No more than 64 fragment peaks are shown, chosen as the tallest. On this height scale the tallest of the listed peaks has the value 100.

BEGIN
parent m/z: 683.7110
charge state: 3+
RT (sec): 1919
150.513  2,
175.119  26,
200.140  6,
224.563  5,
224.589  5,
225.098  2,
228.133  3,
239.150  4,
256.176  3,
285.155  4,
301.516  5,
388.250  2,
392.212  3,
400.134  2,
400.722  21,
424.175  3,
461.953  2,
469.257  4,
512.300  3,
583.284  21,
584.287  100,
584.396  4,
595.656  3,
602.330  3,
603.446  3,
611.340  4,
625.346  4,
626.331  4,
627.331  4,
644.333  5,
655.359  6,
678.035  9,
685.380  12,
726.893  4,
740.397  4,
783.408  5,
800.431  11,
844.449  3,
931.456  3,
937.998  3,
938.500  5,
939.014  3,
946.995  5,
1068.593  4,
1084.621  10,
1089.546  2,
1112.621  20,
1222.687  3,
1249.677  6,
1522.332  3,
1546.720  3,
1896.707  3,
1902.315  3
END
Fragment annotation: y1 = 175.119; y5 = 602.330; y7 = 800.431; y7(2+) = 400.722; y8(2+) = 469.257; y13(2+) = 726.893; b2 = 228.133; b10 = 1112.621; b11 = 1249.677; b11(2+) = 625.346; b17(2+) = 937.998; y6-H2O = 685.380; y7-NH3 = 783.408; y7-NH3(2+) = 392.212; b9-H2O(2+) = 512.300; a2 = 200.140; a10 = 1084.621; parent-NH3(3+) = 678.035; b17(2+) isotope = 938.500
Top hit: NLNVRPVFTAHPTEAARR, probability 90%
Modified residues: none | Formula: C89H145N31O25 | Error: +4.1 ppm | Matched intensity: 41% | Bond coverage: 6 of 17 | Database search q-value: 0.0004 | Source protein: Phosphoenolpyruvate carboxylase (ppc, A0ABY6I6E5) | Protein positions: 125-142 | Neutral mass: 2048.111 Da | Stretches of unproven order: N1-L2, N3-R5, P6-A10, P12-T13, E14-R17

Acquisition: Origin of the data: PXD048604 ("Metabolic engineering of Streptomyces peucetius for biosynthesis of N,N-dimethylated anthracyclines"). The sample derives from Streptomyces peucetius subsp. caesius. Digestion of the proteins employed trypsin. These are HCD spectra acquired on Q Exactive HF.